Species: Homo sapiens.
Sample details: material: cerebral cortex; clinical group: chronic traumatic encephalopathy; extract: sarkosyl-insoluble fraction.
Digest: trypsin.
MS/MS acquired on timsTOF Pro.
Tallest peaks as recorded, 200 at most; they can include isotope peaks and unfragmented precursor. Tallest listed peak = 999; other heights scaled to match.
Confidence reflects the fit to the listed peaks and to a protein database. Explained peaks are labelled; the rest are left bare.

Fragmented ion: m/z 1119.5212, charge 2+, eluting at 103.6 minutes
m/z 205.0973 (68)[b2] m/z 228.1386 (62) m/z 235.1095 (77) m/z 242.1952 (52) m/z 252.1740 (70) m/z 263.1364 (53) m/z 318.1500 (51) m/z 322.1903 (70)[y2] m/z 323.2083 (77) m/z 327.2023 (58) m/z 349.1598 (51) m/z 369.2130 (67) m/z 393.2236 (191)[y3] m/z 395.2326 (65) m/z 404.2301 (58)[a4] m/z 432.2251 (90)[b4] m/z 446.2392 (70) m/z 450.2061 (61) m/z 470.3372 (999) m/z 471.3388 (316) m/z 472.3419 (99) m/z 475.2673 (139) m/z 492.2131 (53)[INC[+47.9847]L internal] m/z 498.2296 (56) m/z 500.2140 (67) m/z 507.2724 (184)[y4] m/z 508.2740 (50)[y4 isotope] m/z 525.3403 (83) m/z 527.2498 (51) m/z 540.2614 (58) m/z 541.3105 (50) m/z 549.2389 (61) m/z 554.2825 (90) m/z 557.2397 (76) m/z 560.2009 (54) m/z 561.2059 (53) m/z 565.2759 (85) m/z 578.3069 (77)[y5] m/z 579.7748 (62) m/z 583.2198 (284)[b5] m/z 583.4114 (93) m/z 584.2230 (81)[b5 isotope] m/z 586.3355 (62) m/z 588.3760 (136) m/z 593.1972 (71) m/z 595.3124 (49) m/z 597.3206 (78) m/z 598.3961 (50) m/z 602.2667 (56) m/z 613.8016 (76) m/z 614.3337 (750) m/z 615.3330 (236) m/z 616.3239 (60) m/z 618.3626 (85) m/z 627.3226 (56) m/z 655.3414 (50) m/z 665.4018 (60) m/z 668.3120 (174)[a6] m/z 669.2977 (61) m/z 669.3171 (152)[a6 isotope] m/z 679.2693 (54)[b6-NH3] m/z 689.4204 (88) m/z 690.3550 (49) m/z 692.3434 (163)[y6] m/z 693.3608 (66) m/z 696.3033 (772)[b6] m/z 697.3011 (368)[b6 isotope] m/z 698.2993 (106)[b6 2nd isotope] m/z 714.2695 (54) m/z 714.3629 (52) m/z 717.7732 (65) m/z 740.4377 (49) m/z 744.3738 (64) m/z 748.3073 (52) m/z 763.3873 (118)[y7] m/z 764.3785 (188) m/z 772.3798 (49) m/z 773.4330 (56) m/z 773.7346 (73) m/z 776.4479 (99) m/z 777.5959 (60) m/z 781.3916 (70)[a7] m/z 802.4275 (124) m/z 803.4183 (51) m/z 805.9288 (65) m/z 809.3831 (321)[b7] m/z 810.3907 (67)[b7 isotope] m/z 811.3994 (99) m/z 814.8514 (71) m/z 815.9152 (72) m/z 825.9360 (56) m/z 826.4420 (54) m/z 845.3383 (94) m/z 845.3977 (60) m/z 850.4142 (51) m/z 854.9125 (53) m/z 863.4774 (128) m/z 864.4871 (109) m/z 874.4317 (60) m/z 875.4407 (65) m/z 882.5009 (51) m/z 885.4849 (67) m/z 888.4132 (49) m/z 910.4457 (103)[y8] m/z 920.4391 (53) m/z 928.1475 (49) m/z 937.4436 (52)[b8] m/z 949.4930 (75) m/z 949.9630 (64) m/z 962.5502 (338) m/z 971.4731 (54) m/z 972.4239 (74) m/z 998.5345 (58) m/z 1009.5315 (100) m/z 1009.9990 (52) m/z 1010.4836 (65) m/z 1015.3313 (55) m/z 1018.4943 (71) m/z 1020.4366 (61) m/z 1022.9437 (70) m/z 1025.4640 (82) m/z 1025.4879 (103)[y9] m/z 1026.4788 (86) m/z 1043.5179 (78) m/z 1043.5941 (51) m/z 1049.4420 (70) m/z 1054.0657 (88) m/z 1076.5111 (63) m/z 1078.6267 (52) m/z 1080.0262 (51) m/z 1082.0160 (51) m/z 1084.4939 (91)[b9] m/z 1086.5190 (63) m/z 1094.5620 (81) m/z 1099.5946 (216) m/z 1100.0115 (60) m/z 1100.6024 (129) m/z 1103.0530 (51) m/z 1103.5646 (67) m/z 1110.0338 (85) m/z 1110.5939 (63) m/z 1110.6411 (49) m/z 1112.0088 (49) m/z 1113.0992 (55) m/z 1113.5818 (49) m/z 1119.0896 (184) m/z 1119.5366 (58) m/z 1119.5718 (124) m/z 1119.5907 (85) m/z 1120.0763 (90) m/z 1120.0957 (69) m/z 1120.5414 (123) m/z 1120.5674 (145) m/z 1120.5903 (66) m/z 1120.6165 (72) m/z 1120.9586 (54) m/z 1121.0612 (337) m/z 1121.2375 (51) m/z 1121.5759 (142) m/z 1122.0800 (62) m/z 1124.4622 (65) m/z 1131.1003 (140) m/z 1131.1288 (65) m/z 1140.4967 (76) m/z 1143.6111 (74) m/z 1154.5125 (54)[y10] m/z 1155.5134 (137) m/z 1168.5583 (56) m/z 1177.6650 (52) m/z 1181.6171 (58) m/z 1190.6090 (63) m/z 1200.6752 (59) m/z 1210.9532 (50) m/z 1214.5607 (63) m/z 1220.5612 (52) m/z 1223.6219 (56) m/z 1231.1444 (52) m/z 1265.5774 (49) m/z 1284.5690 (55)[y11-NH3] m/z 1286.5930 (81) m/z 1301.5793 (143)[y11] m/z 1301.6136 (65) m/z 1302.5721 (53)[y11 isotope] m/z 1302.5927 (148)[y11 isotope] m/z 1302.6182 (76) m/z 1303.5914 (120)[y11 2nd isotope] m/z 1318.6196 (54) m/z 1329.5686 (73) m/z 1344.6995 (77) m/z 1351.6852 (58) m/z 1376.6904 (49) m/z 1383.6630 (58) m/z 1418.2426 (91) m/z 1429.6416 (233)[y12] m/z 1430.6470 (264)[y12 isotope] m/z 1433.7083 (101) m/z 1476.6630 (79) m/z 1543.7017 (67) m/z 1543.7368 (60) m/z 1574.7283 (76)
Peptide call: FGINC[+47.9847]LIQFEDFANANAFR
Match confidence: 90%
Calculated mass: 2237.0212 Da | Precursor mass error: +3.0 ppm | Share of listed intensity explained: 26% | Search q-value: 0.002 | Protein match: NADP-dependent malic enzyme, mitochondrial (ME3, Q16798) | Residues: 271-289 | Precursor neutral mass: 2237.028 Da